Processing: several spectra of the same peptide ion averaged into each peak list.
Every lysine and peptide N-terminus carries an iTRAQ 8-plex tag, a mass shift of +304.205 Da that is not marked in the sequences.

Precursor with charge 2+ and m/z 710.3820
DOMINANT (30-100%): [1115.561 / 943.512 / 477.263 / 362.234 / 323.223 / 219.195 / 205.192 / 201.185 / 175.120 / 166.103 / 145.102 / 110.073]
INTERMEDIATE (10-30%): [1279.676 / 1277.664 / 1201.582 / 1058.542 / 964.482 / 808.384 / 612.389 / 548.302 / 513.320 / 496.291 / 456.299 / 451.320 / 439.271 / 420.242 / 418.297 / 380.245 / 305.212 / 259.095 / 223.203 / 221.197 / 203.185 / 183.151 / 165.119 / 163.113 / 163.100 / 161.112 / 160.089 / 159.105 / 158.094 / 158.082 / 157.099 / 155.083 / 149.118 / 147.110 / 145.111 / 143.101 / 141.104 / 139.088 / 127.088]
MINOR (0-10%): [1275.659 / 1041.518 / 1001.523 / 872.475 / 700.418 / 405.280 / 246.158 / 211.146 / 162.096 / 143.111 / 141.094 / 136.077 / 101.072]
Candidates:
1. GN(+0.98)AMEVGPLAR (prob. 99%)
Elemental formula: C53[13C]7H102N17[15N]O19S; Theoretical neutral mass: 1418.7495 Da; Intensity explained: 34%; Order not fixed by the main ion series: M4-E5, P8-L9
Assigned peaks: 943.51 y9, 477.26 b2, 175.12 y1, 362.23 b1, 612.39 y6, 808.38 b5, 305.21 cleaved tag, 496.29 y5-NH3, 1058.54 y10, 439.27 y4-NH3, 964.48 b7, 513.32 y5, 456.30 y4, 158.09 y1-NH3, 548.30 b3, 872.48 y8, 246.16 y2, 1041.52 y10-NH3

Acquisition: Source organism: Escherichia coli. The method of fragmentation was HCD.